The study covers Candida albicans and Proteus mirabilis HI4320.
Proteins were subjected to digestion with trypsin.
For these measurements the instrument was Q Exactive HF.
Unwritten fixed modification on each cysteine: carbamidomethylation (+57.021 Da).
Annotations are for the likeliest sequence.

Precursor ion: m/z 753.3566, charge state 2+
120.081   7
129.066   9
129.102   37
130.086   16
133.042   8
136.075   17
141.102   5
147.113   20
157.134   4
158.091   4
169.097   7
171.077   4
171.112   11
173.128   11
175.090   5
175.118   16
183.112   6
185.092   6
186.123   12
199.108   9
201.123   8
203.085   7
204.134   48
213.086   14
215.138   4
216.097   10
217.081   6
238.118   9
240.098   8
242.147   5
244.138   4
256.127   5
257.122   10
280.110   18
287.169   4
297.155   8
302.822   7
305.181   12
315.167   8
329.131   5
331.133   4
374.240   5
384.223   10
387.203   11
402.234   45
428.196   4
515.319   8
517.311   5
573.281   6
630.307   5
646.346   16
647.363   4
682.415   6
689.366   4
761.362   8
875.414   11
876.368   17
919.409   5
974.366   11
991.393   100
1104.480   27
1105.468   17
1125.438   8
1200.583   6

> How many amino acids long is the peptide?
A total of 14 residues.

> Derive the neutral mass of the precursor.
Evaluating 2 × (m/z − 1.00728) gives 1504.699 Da.

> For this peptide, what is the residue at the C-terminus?
K = lysine.

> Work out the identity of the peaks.
147.113 y1 +K | 204.134 y2 +G | 305.181 y3 +T | 402.234 y4 +P | 515.319 y5 +L | 573.281 b5 | 630.307 b6 +G | 876.368 b8 +MD | 991.393 b9 +D | 1104.480 b10 +L | 129.102 y1-H2O | 130.086 y1-NH3 | 186.123 y2-H2O | 287.169 y3-H2O | 384.223 y4-H2O | 974.366 b9-NH3 | 171.112 internal PT-CO | 199.108 internal PT | 238.118 internal PTG-H2O | 256.127 internal PTG

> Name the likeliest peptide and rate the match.
RGMVEGMDDLPTGK - 0.99

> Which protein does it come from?
Elongation factor G (fusA, B4EYV7, Proteus mirabilis), residues 638 to 651.

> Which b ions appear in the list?
b5, b6, b8, b9 and b10.

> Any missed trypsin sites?
1, located after R1.